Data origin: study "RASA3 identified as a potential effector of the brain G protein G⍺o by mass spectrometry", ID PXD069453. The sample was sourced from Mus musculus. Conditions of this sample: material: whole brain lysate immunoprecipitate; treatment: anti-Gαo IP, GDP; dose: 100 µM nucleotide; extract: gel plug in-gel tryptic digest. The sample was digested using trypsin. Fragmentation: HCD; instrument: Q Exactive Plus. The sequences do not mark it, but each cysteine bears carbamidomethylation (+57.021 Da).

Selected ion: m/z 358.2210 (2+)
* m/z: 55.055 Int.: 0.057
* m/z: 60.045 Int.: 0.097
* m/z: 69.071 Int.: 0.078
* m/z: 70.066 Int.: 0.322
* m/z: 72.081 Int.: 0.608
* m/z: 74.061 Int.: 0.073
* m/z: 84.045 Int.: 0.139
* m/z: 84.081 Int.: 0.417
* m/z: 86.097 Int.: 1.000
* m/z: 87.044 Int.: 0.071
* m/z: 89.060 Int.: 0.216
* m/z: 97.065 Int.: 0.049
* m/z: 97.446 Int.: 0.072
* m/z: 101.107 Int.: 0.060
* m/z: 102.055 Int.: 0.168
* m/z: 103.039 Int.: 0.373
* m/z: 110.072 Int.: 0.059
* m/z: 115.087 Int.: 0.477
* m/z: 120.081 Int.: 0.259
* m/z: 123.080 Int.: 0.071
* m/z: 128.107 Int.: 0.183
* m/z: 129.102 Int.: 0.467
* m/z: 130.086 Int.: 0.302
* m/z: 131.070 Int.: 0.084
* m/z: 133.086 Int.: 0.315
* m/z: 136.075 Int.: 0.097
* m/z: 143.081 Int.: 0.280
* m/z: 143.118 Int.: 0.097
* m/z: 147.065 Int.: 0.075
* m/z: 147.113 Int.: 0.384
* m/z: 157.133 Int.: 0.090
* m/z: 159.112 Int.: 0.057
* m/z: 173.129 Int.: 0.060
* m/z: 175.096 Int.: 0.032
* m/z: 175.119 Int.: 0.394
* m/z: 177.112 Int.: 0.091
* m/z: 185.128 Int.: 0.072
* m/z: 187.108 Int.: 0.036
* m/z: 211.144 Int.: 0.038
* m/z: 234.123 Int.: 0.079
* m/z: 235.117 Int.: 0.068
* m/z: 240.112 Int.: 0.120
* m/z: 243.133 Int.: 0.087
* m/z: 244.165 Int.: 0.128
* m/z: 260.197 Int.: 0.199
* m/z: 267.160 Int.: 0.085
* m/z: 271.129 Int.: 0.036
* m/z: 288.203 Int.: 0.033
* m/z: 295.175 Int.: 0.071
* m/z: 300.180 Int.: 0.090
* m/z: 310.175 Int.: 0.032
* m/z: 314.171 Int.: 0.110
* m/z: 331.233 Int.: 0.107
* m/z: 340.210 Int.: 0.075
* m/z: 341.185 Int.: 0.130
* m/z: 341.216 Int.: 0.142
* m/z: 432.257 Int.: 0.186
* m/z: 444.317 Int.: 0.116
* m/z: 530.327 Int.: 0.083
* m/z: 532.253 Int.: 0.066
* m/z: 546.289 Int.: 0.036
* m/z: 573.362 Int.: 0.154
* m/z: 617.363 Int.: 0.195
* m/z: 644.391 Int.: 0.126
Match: AAELALK
Reliability: 50%
Next best: AAELAIK 50%
These differ only by I and L, which have the same mass.
Observed mass: 714.427 Da
Fragment assignments (top candidate):
84.045	E-H2O immonium
84.081	K-NH3 immonium
86.097	L/I immonium
101.107	K immonium
102.055	E immonium
115.087	a2
129.102	y1-H2O
130.086	y1-NH3
143.081	b2
147.113	y1
260.197	y2
314.171	int(AEL)
331.233	y3
444.317	y4
573.362	y5
644.391	y6